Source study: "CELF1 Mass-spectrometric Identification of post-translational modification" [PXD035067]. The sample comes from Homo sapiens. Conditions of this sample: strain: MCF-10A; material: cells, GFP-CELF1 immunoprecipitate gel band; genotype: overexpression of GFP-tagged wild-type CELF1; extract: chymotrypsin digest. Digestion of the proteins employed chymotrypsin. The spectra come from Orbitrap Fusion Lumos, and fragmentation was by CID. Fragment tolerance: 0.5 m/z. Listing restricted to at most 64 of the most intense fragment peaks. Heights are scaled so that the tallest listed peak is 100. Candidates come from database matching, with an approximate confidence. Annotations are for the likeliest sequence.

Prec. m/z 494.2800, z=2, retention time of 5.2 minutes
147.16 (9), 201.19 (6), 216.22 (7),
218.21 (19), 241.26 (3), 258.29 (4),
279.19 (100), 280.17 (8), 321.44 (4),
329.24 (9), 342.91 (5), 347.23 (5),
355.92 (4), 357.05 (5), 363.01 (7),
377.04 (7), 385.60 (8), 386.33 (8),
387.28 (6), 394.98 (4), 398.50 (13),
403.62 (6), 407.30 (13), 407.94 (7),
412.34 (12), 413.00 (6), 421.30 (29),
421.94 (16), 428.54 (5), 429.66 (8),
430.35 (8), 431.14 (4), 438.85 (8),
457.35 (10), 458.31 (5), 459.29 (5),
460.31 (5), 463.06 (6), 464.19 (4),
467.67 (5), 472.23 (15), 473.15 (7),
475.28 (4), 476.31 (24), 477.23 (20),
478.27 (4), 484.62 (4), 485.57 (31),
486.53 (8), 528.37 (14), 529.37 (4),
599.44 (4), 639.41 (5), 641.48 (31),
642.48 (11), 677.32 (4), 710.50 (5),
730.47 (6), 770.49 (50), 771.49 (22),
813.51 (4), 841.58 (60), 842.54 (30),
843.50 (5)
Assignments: 147.16: y1 | 201.19: y2-NH3 | 218.21: y2 | 241.26: b2-NH3 | 258.29: b2 | 329.24: y3-H2O | 347.23: y3 | 386.33: b3 | 421.30: b8^2 | 457.35: b4 | 460.31: y4 | 485.57: precursor-H2O^2 | 528.37: b5 | 529.37: b5 13C | 641.48: b6 | 642.48: b6 13C | 730.47: y7 | 770.49: b7 | 771.49: b7 13C | 841.58: b8 | 842.54: b8 13C
Best hit: TRKAALEAQ
Probability correct: 0.99
Modified residues: none
Elemental formula: C41H74N14O14
Precursor mass error: -5.5 ppm
Intensity explained: 48%
Bonds covered: 7 of 8
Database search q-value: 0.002